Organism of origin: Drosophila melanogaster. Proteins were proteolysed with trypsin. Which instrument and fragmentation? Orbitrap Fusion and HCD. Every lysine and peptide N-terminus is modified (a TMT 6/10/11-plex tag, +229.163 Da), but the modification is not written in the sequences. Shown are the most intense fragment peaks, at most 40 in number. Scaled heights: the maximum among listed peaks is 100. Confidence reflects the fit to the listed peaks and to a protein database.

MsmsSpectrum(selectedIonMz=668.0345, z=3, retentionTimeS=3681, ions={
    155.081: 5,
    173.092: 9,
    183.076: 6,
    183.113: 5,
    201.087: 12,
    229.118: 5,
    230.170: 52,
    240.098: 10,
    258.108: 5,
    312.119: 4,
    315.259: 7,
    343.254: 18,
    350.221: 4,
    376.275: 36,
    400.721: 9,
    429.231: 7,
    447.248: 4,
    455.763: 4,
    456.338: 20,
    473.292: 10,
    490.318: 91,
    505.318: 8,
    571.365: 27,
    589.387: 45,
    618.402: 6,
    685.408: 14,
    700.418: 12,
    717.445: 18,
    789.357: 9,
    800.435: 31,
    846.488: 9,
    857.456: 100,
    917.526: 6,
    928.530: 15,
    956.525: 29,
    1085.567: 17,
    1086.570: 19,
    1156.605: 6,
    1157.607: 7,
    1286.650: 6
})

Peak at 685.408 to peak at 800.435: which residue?
Difference 115.027, in line with aspartate (D) (residue mass 115.027).

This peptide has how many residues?
Its length is 14 residues.

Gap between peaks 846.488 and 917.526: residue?
The gap amounts to 71.038; the matching residue is alanine (A) at residue mass 71.037.

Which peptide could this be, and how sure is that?
LLDNDGVEAEQVNK
Confidence in the match: near certain, 99%

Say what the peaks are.
857.456: b(6), 490.318: y(2), 230.170: whole tag, 589.387: y(3), 376.275: y(1), 800.435: b(5), 956.525: b(7), 571.365: b(3), 456.338: b(2), 1086.570: b(8) isotope, 717.445: y(4), 343.254: b(1), 1085.567: b(8), 928.530: a(7), 685.408: b(4), 201.087: EA internal, 700.418: y(4)-NH3, 473.292: y(2)-NH3, 240.098: EQ-H2O internal, 846.488: y(5), 173.092: EA-CO internal, 315.259: a(1), 1157.607: b(9) isotope, 1156.605: b(9), 183.076: EA-H2O internal, 917.526: y(6), 258.108: EQ internal, 229.118: LD internal